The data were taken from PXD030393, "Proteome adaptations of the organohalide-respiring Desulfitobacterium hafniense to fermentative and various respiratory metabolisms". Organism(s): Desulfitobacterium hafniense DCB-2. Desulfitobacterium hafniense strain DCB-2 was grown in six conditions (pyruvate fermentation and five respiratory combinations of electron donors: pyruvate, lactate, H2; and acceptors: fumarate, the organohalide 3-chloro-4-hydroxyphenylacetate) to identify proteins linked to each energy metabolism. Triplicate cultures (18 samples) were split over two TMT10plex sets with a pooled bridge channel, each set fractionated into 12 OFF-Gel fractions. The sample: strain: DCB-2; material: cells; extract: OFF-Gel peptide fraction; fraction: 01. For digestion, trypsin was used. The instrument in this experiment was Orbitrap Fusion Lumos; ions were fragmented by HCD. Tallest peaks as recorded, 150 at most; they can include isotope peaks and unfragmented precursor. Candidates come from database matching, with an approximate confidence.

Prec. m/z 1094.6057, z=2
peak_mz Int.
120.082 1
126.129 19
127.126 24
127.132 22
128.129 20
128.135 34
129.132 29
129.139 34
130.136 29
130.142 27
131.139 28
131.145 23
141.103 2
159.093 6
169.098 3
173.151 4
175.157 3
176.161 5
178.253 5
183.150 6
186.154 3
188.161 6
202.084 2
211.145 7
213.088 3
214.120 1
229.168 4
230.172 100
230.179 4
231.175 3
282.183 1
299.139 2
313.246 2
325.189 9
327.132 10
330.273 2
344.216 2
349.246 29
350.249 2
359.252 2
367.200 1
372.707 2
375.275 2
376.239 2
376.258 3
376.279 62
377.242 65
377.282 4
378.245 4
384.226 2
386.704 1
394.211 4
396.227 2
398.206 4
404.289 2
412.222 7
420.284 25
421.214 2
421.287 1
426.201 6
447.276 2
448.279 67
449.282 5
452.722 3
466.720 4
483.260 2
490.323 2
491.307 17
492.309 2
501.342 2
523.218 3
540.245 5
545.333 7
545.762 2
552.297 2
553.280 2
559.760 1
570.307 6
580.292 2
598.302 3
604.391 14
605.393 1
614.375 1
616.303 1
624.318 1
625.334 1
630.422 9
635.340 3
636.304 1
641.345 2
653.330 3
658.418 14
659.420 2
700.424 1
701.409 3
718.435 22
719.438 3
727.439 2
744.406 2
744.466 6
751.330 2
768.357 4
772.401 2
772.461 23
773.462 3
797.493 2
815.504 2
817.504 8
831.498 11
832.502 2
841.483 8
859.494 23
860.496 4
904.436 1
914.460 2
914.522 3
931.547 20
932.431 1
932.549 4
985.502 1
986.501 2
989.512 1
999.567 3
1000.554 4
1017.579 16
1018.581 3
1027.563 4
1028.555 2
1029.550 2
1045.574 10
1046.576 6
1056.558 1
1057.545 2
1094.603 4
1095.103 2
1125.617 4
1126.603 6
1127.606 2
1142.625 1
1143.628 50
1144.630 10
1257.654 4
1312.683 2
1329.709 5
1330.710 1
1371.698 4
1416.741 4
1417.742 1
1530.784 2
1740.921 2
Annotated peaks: imm(F) at 120.082; tag reporter at 126.129; tag reporter at 127.126; tag reporter at 127.132; tag reporter at 128.129; tag reporter at 128.135; tag reporter at 129.132; tag reporter at 129.139; tag reporter at 130.136; tag reporter at 130.142; tag reporter at 131.139; tag reporter at 131.145; int. AP-CO at 141.103; imm(W) at 159.093; int. AP at 169.098; int. PL-CO at 183.150; int. NS at 202.084; int. PL at 211.145; int. PD at 213.088; int. NV at 214.120; cleaved tag at 230.172; cleaved tag M+1 at 231.175; int. APL at 282.183; int. PLN at 325.189; int. PDN at 327.132; a1 at 349.246; a1 M+1 at 350.249; y1-NH3 at 359.252; y1 at 376.279; b1 at 377.242; y1 M+1 at 377.282; b1 M+1 at 378.245; int. APLN at 396.227; int. PLNS at 412.222; a2 at 420.284; a2 M+1 at 421.287; int. PDNV at 426.201; b2 at 448.279; b2 M+1 at 449.282; y2 at 491.307; y2 M+1 at 492.309; int. PDNVN at 540.245; b3 at 545.333; int. PLNSW at 598.302; y3 at 604.391; y3 M+1 at 605.393; a4 at 630.422; int. PDNVNL at 653.330; b4 at 658.418; b4 M+1 at 659.420; y4-H2O at 700.424; y4-NH3 at 701.409; y4 at 718.435; y4 M+1 at 719.438; a5 at 744.466; b5 at 772.461; b5 M+1 at 773.462; y5 at 817.504; a6 at 831.498; a6 M+1 at 832.502; b6-H2O at 841.483; b6 at 859.494; b6 M+1 at 860.496; y6-NH3 at 914.522; y6 at 931.547; y6 M+1 at 932.549; a7 at 1017.579; a7 M+1 at 1018.581; b7-H2O at 1027.563; b7 at 1045.574; b7 M+1 at 1046.576; prec++ at 1094.603; prec++ M+1 at 1095.103; y8-H2O at 1125.617; y8-NH3 at 1126.603; y8-NH3 M+1 at 1127.606; b8 at 1142.625; y8 at 1143.628; y8 M+1 at 1144.630; b9 at 1257.654; y9-NH3 at 1312.683; y9 at 1329.709; y9 M+1 at 1330.710; b10 at 1371.698; y10 at 1416.741; y10 M+1 at 1417.742; y11 at 1530.784; y13 at 1740.921
Candidates: {"[+229.1629]-FAPLNSWPDNVNLDK[+229.1629]": 0.99}
Molecular formula: C95[13C]8H156N22[15N]2O28 | Calculated mass: 2187.1730 Da | Mass error: +10.9 ppm | Cleavages seen: 14 of 14 | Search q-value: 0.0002 | Protein match: Catalase-peroxidase (katG, Q24YU1) | Location: 117-131 | Taxon: Desulfitobacterium hafniense | Neutral mass: 2187.197 Da | Residues whose order the peaks leave open: none